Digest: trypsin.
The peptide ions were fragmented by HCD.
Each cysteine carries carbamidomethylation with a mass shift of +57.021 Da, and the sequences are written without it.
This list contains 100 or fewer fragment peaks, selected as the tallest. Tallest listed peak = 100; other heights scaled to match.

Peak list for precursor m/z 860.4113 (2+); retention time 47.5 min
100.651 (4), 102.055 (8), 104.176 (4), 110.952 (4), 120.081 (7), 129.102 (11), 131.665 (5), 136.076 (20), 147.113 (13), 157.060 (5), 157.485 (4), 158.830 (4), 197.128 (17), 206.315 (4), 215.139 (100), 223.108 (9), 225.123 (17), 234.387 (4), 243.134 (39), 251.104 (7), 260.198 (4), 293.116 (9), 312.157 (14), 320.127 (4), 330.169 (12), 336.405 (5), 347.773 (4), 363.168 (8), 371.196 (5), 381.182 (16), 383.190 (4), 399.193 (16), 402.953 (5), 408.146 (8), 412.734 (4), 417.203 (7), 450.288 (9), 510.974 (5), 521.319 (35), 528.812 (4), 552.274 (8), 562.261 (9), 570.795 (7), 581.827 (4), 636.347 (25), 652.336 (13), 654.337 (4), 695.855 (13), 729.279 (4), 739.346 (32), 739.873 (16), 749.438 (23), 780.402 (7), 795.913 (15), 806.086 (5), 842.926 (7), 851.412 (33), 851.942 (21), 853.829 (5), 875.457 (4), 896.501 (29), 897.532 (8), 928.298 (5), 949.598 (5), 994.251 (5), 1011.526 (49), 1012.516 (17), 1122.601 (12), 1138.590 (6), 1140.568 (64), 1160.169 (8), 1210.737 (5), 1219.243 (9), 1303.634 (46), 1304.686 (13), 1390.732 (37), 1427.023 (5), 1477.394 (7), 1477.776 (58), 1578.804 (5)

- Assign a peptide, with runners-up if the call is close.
  ELSSYEDFLDARFK (99%)

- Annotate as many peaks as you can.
  - y1+, 147.113
- y3+, 450.288
- y4+, 521.319
- y5+, 636.347
- y6+, 749.438
- y7+, 896.501
- y8+, 1011.526
- y9+, 1140.568
- y9++, 570.795
- y10+, 1303.634
- y12++, 739.346
- b2+, 243.134
- b3+, 330.169
- b4+, 417.203
- y1-H2O+, 129.102
- b2-H2O+, 225.123
- b3-H2O+, 312.157
- b4-H2O+, 399.193
- b5-H2O+, 562.261
- a1+, 102.055
- a2+, 215.139
- precursor-H2O++, 851.412
- int(SY-CO), 223.108
- int(SY), 251.104
- int(YE), 293.116
- F immonium, 120.081
- Y immonium, 136.076